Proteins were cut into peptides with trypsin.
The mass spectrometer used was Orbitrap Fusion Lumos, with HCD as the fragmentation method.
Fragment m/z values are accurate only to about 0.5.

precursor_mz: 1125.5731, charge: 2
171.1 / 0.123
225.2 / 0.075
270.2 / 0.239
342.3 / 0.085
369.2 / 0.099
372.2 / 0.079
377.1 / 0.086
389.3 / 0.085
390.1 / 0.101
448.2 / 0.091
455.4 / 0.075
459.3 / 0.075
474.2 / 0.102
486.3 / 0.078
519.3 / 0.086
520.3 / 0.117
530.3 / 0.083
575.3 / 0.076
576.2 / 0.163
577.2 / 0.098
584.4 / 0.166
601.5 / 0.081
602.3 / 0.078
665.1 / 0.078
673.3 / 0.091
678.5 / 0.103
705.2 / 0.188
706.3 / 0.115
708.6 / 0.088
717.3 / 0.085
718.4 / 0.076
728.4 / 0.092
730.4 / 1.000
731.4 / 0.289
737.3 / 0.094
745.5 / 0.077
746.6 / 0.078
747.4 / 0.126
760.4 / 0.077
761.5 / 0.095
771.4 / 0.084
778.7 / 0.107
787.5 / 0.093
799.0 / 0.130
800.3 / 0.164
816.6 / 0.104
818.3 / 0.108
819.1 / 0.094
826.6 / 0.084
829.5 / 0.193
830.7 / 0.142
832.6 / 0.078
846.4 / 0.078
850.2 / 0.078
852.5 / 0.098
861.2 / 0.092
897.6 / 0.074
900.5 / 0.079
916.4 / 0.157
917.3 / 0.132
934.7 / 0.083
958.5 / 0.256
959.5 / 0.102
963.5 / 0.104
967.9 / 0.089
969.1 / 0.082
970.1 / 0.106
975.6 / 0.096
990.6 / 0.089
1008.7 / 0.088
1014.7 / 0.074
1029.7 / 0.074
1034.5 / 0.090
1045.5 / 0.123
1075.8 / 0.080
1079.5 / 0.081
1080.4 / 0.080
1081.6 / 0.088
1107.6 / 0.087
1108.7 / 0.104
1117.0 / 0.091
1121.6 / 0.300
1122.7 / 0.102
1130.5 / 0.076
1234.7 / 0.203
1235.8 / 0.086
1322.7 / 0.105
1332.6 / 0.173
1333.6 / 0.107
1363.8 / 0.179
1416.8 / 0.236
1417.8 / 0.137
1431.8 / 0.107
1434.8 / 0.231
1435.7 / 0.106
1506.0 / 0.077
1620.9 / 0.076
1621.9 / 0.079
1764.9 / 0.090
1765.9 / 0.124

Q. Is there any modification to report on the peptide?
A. Yes, it bears oxidation on M6.

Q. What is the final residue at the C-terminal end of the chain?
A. K = lysine.

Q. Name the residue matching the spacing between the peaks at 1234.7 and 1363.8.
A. Gap of 129.1 observed, consistent with residue mass 129.0 for glutamate (E).

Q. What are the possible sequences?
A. {"AVVVNM[Oxidation]DAAELYEVPLMLEK": "almost certain"}

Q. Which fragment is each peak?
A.
* 389.3 = y(3) +LEK
* 520.3 = y(4) +M
* 730.4 = y(6) +PL
* 829.5 = y(7) +V
* 958.5 = y(8) +E
* 1121.6 = y(9) +Y
* 1234.7 = y(10) +L
* 1363.8 = y(11) +E
* 1434.8 = y(12) +A
* 1506.0 = y(13) +A
* 1620.9 = y(14) +D
* 171.1 = b(2) +AV
* 270.2 = b(3) +V
* 369.2 = b(4) +V
* 745.5 = b(7) +NM[Oxidation]D
* 372.2 = y(3)-17
* 1416.8 = y(12)-18
* 728.4 = b(7)-17
* 455.4 = a(5)
* 731.4 = y(6) isotope
* 959.5 = y(8) isotope
* 1122.7 = y(9) isotope
* 1235.8 = y(10) isotope
* 1435.7 = y(12) isotope
* 1621.9 = y(14) isotope